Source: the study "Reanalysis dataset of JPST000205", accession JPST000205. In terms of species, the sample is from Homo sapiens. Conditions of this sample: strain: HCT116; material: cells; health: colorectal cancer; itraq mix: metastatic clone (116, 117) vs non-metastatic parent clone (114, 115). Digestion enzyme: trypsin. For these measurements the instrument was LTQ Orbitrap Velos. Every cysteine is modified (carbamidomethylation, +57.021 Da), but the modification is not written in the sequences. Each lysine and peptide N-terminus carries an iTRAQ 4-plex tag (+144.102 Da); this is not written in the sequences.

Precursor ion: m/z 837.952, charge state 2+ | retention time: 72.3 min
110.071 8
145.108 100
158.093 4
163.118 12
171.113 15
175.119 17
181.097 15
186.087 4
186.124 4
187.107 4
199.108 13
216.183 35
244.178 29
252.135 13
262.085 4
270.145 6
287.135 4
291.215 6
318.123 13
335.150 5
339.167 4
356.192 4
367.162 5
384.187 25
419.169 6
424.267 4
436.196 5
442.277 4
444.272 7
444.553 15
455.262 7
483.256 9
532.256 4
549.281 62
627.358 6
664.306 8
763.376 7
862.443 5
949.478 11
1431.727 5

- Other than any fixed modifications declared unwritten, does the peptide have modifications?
  No, none to report.

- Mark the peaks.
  {"y1": 175.12, "y2": 335.15, "y3": 436.20, "y4": 549.28, "y5": 664.31, "y6": 763.38, "y7": 862.44, "y8": 949.48, "y13": 1431.73, "b1": 244.18, "b3": 442.28, "b5": 627.36, "y1-NH3": 158.09, "y2-NH3": 318.12, "y3-NH3": 419.17, "y4-NH3": 532.26, "b3-H2O": 424.27, "a1": 216.18, "PT-CO internal": 171.11, "PT-H2O internal": 181.10, "AN internal": 186.09, "VS internal": 187.11, "PT internal": 199.11, "PTA-H2O internal": 252.14, "TC internal": 262.09, "PTA internal": 270.15, "TAN internal": 287.14, "PTAN internal": 384.19, "PTANV internal": 483.26, "intact tag": 145.11}

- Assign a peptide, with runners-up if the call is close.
  VPTANVSVVDLTCR
Confidence: firm

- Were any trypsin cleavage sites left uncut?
  None were missed.

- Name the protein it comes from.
  Glyceraldehyde-3-phosphate dehydrogenase (GAPDH, P04406), residues 235 to 248.